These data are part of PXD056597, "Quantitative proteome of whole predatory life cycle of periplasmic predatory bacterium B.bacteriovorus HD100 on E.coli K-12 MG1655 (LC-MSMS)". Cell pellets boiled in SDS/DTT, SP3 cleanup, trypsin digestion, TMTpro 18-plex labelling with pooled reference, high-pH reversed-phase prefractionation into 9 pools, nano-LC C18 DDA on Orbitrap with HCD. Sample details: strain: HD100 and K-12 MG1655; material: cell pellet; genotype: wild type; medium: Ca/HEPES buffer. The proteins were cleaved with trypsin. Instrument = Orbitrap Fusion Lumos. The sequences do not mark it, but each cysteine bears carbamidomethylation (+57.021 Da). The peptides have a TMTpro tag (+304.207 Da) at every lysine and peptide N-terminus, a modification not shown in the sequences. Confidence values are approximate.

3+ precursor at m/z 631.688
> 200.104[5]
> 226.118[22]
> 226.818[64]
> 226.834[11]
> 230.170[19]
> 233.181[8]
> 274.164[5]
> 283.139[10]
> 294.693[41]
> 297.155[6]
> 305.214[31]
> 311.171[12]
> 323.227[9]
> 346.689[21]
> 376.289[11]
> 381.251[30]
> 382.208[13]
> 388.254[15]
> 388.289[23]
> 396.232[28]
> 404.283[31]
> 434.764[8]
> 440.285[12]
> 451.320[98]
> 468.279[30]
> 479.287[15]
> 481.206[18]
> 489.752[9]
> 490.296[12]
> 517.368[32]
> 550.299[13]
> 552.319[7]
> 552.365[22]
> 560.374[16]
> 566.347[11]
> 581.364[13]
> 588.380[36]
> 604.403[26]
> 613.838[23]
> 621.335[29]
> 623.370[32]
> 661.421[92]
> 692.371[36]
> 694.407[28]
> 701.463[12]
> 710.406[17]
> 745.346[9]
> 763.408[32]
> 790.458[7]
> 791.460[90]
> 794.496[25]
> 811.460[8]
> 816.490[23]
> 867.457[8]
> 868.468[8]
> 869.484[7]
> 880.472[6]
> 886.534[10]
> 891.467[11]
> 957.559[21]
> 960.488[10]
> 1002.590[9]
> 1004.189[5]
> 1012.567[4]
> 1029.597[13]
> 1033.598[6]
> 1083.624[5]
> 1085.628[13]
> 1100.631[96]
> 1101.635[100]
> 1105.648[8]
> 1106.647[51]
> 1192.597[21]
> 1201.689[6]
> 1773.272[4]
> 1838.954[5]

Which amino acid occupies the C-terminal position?
Lysine, symbol K.

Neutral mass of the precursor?
1892.042 Da, calculated as (m/z − 1.00728) × 3.

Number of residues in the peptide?
12 residues in total.

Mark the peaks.
451.320: y1 +K | 588.380: y2 +H | 294.693: y2 2+ | 701.463: y3 +I | 816.490: y4 +D | 1002.590: y6 +SV | 1201.689: y8 +AQ | 550.299: b2 +MN | 621.335: b3 +A | 692.371: b4 +A | 763.408: b5 +A | 891.467: b6 +Q | 1192.597: b9 +SVD | 960.488: b7-H2O | 305.214: cleaved tag

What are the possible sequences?
MNAAAQSVDIHK
Certainty: almost certain

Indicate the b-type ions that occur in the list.
b2, b3, b4, b5, b6 and b9.